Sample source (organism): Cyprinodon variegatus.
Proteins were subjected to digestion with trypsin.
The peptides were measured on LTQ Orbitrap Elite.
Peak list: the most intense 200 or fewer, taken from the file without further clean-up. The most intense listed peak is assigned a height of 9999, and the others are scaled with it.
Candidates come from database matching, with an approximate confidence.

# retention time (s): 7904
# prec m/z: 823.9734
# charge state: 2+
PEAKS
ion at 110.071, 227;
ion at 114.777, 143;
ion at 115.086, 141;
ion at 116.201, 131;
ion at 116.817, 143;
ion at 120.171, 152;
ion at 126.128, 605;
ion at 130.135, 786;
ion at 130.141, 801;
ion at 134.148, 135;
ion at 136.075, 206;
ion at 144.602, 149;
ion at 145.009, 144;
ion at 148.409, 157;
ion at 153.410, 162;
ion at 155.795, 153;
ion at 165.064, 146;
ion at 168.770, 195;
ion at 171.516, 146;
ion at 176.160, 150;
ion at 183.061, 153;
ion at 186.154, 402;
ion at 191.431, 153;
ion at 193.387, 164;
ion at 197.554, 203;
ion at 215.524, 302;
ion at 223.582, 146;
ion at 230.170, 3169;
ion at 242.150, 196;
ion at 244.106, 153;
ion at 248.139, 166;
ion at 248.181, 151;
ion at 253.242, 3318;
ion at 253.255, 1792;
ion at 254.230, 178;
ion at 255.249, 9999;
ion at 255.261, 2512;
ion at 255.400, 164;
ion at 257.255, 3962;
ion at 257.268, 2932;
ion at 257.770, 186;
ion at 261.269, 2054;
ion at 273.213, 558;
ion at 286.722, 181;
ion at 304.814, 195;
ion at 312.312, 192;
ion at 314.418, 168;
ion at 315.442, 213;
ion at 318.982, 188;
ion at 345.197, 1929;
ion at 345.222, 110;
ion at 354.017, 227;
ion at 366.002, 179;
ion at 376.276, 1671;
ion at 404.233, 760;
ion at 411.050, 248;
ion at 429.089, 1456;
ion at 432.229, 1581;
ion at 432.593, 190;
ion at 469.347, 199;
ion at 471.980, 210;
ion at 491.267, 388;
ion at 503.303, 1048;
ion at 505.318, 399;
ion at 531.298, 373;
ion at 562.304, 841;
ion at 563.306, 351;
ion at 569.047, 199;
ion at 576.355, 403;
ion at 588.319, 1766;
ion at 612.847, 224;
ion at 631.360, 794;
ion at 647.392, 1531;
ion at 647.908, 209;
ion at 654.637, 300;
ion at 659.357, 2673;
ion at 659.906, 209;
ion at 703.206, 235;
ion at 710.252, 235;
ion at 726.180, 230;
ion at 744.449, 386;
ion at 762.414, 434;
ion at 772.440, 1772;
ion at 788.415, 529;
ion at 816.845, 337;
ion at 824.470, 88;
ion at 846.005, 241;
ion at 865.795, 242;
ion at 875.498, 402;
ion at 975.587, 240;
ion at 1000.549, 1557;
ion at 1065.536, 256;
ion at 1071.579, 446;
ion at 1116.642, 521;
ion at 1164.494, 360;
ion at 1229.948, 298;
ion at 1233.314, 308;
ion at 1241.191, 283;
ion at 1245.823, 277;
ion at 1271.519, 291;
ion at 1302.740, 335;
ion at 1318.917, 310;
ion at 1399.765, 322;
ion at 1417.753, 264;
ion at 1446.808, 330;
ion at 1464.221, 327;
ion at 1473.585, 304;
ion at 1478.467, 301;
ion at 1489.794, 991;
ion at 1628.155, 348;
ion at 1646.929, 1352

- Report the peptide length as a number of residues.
  12 residues.

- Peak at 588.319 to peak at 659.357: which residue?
  The interval measures 71.038 and matches alanine (A), residue mass 71.037.

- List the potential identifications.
  (+229.16)-DSVGAILDAAEK(+229.16)
ID confidence: confident, 99%

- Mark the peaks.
  126.13 is reporter ion | 130.14 is reporter ion | 130.14 is reporter ion | 230.17 is whole tag | 242.15 is internal GAI | 345.20 is b1 | 376.28 is y1 | 404.23 is a2 | 432.23 is b2 | 503.30 is a3 | 505.32 is y2 | 531.30 is b3 | 576.36 is y3 | 588.32 is b4 | 631.36 is a5 | 647.39 is y4 | 659.36 is b5 | 744.45 is a6 | 762.41 is y5 | 772.44 is b6 | 875.50 is y6 | 1000.55 is b8 | 1071.58 is b9 | 1116.64 is y9 | 1302.74 is y11 | 1646.93 is precursor

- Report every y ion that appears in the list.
  y1, y2, y3, y4, y5, y6, y9 and y11.

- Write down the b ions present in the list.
  b1, b2, b3, b4, b5, b6, b8 and b9.

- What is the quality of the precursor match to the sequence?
  Referenced to the computed m/z of 823.9719, the error is +1.8 ppm.